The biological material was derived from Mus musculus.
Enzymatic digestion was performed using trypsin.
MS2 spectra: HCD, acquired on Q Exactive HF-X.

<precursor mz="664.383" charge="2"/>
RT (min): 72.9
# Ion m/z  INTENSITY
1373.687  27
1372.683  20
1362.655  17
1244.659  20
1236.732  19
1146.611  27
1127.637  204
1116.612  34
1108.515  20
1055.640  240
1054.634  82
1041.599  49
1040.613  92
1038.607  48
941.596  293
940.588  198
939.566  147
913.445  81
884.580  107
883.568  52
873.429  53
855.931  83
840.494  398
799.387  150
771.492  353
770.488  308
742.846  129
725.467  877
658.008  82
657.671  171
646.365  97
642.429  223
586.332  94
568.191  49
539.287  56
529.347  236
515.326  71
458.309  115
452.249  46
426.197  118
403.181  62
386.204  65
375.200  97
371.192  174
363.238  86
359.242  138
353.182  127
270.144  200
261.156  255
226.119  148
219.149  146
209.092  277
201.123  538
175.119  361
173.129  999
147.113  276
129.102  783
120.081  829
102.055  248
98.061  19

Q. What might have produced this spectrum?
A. SLSTVDPINILR
Probability: 99%
Close rivals: none found

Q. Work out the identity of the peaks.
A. {"y1": 175.119, "y4": 515.326, "y6": 725.467, "y6(2+)": 363.238, "y7": 840.494, "y8": 939.566, "y9": 1040.613, "y10": 1127.637, "b2": 201.123, "b3-18": 270.144, "b4-18": 371.192, "a2": 173.129, "internal-STVD": 403.181}
Probable co-eluting peptide: TGLNGLQLAVLAR/2 at m/z 663.40, with y3 359.242, b4 386.204, y4 458.309, y5 529.347, y6 642.429, y7 770.488, y8 883.568, y9 940.588, y10 1054.634